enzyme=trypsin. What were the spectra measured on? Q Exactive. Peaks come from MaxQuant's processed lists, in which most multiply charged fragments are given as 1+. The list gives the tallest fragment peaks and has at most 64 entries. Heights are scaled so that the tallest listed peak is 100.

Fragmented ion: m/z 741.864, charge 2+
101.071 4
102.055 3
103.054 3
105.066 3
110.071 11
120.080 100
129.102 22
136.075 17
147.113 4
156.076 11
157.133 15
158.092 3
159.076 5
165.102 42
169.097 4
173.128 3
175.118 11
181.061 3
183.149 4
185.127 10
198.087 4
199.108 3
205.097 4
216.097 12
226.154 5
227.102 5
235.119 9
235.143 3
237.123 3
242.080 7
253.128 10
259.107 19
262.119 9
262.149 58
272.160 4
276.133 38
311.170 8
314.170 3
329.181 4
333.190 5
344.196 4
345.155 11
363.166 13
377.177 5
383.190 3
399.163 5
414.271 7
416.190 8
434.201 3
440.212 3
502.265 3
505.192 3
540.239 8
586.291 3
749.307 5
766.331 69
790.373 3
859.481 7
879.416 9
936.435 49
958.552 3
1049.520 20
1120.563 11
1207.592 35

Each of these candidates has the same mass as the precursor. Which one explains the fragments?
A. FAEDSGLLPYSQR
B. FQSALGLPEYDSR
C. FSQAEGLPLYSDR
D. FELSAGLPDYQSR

It is B, FQSALGLPEYDSR.

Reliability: very strong
Peak assignments: 101.071 = Q immonium | 102.055 = E immonium | 120.080 = F immonium | 136.075 = Y immonium | 157.133 = internal AL-CO | 158.092 = y1-NH3 | 159.076 = internal SA | 175.118 = y1 | 185.127 = internal AL | 198.087 = internal QS-H2O | 199.108 = internal PE-CO | 216.097 = internal QS | 227.102 = internal PE | 259.107 = b2-NH3 | 262.149 = y2 | 272.160 = internal SAL | 276.133 = b2 | 329.181 = internal SALG | 345.155 = b3-H2O | 363.166 = b3 | 377.177 = y3 | 416.190 = b4-H2O | 434.201 = b4 | 440.212 = y7 2+ | 505.192 = internal PEYD | 540.239 = y4 | 586.291 = b6-H2O | 749.307 = y6-NH3 | 766.331 = y6 | 879.416 = y7 | 936.435 = y8 | 1049.520 = y9 | 1120.563 = y10 | 1207.592 = y11